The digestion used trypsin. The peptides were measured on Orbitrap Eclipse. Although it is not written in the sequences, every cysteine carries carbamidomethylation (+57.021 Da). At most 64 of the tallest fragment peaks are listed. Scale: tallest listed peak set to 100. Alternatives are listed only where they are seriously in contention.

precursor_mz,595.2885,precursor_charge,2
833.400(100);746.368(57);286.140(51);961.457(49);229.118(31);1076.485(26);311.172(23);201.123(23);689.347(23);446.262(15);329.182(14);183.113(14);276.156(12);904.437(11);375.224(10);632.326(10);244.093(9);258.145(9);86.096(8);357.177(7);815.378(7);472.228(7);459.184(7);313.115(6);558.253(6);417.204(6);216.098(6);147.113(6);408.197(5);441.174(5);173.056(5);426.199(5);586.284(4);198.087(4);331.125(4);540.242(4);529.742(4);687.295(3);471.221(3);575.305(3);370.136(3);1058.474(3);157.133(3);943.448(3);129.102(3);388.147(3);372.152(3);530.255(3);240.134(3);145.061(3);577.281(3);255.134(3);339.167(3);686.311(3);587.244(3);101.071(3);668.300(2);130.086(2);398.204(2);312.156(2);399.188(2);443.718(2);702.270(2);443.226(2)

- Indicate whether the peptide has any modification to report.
  Negative.

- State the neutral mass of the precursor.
  Using (m/z − 1.00728) × 2, the mass is 1188.562 Da.

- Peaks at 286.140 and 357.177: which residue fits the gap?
  With a residue mass of 71.037, alanine (A) matches the gap of 71.037.

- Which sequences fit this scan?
  LDGASGGGEAVEK, very high, 99%

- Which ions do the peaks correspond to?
  y9 833.400, y8 746.368, b3 286.140, y11 961.457, b2 229.118, y12 1076.485, a2 201.123, y7 689.347, y4 446.262, a4 329.182, y2 276.156, y10 904.437, y3 375.224, y6 632.326, internal-DGA 244.093, a3 258.145, imm(L/I) 86.096, b4 357.177, y11-H2O^2+ 472.228, b7 558.253, y9^2+ 417.204, internal-GAS 216.098, y1 147.113, y9-H2O^2+ 408.197, internal-DG 173.056, b5-H2O 426.199, parent-H2O^2+ 586.284, internal-GAS-H2O 198.087, internal-DGAS 331.125, b7-H2O 540.242, y12-H2O^2+ 529.742, y5 575.305, y12-H2O 1058.474, y11-H2O 943.448, y1-H2O 129.102, a7 530.255, internal-SG 145.061, b4-H2O 339.167, y1-NH3 130.086, y10-H2O^2+ 443.718

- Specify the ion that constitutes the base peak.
  Peak m/z 833.400 -> y9: the last 9 residues (SGGGEAVEK), charge 1+.

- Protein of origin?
  Protein TIC 62, chloroplastic (TIC62, Q8SKU2, Pisum sativum), residues 137 to 149 (shared; other genes: 1).